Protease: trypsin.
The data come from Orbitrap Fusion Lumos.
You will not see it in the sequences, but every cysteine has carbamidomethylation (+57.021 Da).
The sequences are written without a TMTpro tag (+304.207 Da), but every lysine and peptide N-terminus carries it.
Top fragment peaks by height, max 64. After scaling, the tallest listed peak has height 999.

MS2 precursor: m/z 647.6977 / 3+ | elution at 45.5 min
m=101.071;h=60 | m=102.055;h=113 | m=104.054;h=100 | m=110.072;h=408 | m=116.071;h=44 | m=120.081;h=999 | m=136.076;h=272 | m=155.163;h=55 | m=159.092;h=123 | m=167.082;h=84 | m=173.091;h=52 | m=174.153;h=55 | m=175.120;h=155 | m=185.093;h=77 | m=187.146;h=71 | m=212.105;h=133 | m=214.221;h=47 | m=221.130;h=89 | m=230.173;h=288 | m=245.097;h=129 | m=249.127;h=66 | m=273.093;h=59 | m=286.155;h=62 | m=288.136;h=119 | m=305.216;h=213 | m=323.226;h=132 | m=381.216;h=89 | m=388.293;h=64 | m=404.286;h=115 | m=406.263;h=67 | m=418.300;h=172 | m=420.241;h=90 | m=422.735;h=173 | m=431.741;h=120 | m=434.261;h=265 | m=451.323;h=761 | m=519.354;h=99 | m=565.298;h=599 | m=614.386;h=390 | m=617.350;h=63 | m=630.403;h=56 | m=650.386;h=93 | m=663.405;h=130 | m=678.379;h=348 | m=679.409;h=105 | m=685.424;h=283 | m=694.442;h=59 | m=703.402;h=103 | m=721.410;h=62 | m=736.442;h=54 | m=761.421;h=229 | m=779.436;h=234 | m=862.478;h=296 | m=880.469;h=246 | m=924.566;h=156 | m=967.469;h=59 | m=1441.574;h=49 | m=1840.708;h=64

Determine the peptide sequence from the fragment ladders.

The neutral mass calculated from the precursor m/z 647.6977 and charge 3+ is 1940.071 Da.

y ladder, starting at 19.018 for water plus a proton, read from the C-terminus:
y1 451.323: +432.305 = K(+304.21)
y2 614.386: +163.063 = Y
y3 685.424: +71.038 = A
Step from the last y ion to MH+: 1255.65 = a gap that this step does not resolve

b series (read from the N-terminus; start 1.007, a proton):
b1 434.261: +433.254 = E with the terminal +304.21
b2 565.298: +131.037 = M
b3 678.379: +113.081 = L/I
b4 779.436: +101.057 = T
b5 880.469: +101.033 = T

Between the cleavages of b 880.469 and y 685.424, by the precursor mass: 376.19 = a gap that this step does not resolve

These steps get as far as EMLTT<376.19>AYK, leaving the gaps open. L is written for L/I.

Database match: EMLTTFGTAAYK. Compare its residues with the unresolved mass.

FGTA weighs 376.175, for the gap of 376.19.
Total: 1940.057 Da calculated, 1940.071 Da from the precursor.

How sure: confident, 99%
Annotation: 451.323 y1 | 614.386 y2 | 685.424 y3 | 434.261 b1 | 565.298 b2 | 678.379 b3 | 779.436 b4 | 880.469 b5 | 761.421 b4-H2O | 862.478 b5-H2O | 406.263 a1 | 650.386 a3 | 173.091 int TA | 102.055 immonium E | 104.054 immonium M | 120.081 immonium F | 136.076 immonium Y | 305.216 whole tag